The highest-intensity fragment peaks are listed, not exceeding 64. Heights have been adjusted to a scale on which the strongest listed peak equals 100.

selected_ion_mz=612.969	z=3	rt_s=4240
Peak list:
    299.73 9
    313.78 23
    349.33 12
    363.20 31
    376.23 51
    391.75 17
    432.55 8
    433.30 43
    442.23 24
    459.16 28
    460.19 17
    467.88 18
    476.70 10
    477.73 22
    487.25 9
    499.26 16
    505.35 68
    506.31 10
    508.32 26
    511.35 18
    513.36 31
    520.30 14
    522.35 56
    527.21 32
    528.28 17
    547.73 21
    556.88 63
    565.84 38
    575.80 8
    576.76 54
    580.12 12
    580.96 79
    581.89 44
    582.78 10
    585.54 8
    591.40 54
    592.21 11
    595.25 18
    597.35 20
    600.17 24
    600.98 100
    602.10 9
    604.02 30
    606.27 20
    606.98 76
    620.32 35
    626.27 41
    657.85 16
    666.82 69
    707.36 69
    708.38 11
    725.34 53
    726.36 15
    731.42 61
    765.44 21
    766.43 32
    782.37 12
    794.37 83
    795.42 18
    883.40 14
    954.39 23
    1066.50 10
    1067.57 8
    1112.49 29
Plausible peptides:
#1 (tmt)-C(cam)HVVGTC(cam)SSDEK(tmt) (0.99)
Molecular formula: C69[13C]8H127N19[15N]2O26S2; Cleavages seen: 10 of 11; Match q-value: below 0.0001; Protein match: 15-oxoprostaglandin 13-reductase (Ptgr3, D4A264); Position in protein: 198-209; Protein's organism: Rattus norvegicus
Fragment assignments: 313.78 -> b3 2+ | 363.20 -> b4 2+ | 376.23 -> y1 | 391.75 -> b5 2+ | 433.30 -> b6-H2O 2+ | 442.23 -> b6 2+ | 477.73 -> y6 2+ | 487.25 -> y2-H2O | 499.26 -> a2 | 505.35 -> y2 | 506.31 -> y2 isotope | 513.36 -> b7-H2O 2+ | 522.35 -> b7 2+ | 527.21 -> b2 | 547.73 -> y8-H2O 2+ | 556.88 -> y8 2+ | 565.84 -> b8 2+ | 597.35 -> y9-H2O 2+ | 606.27 -> y9 2+ | 606.98 -> precursor-H2O 3+ | 620.32 -> y3 | 626.27 -> b3 | 657.85 -> b10-H2O 2+ | 666.82 -> b10 2+ | 707.36 -> y4 | 708.38 -> y4 isotope | 725.34 -> b4 | 726.36 -> b4 isotope | 731.42 -> b11 2+ | 782.37 -> b5 | 794.37 -> y5 | 795.42 -> y5 isotope | 883.40 -> b6 | 954.39 -> y6 | 1112.49 -> y8

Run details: Material from Rattus norvegicus was analysed. The peptides come from proteins digested with trypsin. Instrument used: Orbitrap Fusion Lumos. Fragmentation used: CID. Low-resolution MS/MS; allow 0.5 m/z on fragment masses.